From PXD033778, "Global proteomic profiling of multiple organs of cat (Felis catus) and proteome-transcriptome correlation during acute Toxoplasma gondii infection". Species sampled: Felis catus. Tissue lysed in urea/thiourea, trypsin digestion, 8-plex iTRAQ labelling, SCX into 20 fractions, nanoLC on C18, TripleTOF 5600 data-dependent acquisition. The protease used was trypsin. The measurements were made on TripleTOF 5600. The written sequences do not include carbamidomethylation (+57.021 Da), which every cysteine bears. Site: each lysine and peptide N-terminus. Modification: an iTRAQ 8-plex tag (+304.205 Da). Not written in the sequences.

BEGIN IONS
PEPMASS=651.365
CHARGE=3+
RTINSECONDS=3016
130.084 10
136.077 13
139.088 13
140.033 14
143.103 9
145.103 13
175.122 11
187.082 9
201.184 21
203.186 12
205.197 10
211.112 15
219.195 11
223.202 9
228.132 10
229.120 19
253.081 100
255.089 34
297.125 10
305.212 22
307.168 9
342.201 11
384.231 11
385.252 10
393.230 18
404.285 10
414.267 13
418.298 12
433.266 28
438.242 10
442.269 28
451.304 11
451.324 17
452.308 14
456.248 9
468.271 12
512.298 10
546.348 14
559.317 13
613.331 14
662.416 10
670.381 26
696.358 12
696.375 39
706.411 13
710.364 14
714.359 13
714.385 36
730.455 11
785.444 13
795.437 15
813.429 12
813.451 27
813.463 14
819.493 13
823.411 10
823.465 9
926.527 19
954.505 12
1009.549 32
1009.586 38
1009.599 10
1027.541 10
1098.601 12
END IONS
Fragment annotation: {"175.122": "y1", "710.364": "y6", "823.465": "y7", "954.505": "y8", "433.266": "b1", "546.348": "b2"}
Peptide call: QLLAPGNMLGSFMIR
Estimated confidence: 0.90
Close rivals: none
Formula: C80[13C]7H146N23[15N]O22S2
Theoretical neutral mass: 1951.0690 Da
Intensity explained: 8%
Bond coverage: 6 of 14
From protein: Tyrosine-protein kinase (HCK, A0ABI7ZNP7)
Protein positions: 155-169
Observed mass: 1951.073 Da